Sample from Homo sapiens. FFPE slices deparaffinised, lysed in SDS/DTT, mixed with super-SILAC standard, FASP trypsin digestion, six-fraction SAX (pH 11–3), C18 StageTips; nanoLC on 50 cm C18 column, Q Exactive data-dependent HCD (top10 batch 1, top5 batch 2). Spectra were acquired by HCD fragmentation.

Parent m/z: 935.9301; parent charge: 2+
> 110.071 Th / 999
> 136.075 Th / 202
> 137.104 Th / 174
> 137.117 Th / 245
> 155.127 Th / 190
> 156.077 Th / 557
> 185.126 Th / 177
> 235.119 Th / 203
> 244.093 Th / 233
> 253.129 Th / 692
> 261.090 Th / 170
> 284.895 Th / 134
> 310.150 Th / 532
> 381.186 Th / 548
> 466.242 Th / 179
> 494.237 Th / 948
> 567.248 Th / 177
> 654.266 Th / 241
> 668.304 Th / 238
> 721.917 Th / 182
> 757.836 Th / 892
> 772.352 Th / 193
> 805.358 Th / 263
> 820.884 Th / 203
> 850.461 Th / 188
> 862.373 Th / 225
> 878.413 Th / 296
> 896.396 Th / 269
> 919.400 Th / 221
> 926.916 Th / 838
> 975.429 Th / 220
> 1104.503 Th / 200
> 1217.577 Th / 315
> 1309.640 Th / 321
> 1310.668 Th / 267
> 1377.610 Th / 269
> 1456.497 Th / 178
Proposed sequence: DAGLHC[+57.0215]LELGHTGEAGPH 0.99
Mods: carbamidomethylation on C6
Chemical formula: C78H119N25O27S
Theoretical neutral mass: 1869.8428 Da
Error: +1.5 ppm
Share of listed intensity explained: 75%
Backbone bonds with an ion: 15 of 17
Taxon: Homo sapiens
Neutral mass: 1869.846 Da
Order taken from the database: A2-G3, G13-E14
Assignments:
y1	156.077
y2	253.129
y3	310.150
y4	381.186
y6	567.248
y7	668.304
y8	805.358
y9	862.373
y11	1104.503
y12	1217.577
y13	1377.610
y14^2	757.836
y17^2	878.413
b3	244.093
b5	494.237
b6	654.266
b8	896.396
y2-H2O	235.119
b15-H2O^2	772.352
a5	466.242
p-H2O^2	926.916
imm(H)	110.071